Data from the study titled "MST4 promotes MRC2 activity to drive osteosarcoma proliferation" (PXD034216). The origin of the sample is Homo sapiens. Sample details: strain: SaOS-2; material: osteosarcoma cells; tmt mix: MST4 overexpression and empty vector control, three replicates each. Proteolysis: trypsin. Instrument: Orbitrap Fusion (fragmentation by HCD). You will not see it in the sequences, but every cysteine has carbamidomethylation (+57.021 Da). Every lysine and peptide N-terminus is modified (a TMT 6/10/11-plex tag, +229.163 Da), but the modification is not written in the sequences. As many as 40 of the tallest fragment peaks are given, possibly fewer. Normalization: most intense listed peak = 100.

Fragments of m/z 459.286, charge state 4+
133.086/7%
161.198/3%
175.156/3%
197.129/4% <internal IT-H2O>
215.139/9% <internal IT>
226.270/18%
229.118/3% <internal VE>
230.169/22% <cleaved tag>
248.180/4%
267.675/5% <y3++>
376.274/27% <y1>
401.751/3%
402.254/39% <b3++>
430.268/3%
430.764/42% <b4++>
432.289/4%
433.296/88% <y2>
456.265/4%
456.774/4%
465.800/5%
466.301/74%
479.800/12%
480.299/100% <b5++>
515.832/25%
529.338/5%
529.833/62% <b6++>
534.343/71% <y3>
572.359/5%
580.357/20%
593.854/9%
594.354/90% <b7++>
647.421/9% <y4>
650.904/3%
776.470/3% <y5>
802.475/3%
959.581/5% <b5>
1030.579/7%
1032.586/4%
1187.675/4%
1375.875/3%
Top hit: TKDGVVEITGK (confidence 99%)
Molecular formula: C73[13C]12H147N16[15N]3O24
Calculated mass: 1833.1180 Da
Explained intensity: 71%
Bonds covered: 8 of 10
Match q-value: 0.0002
Protein match: Heat shock protein beta-1 (HSPB1, P04792)
Protein positions: 113-123
Observed mass: 1833.115 Da
Order not fixed by the main ion series: T1-D3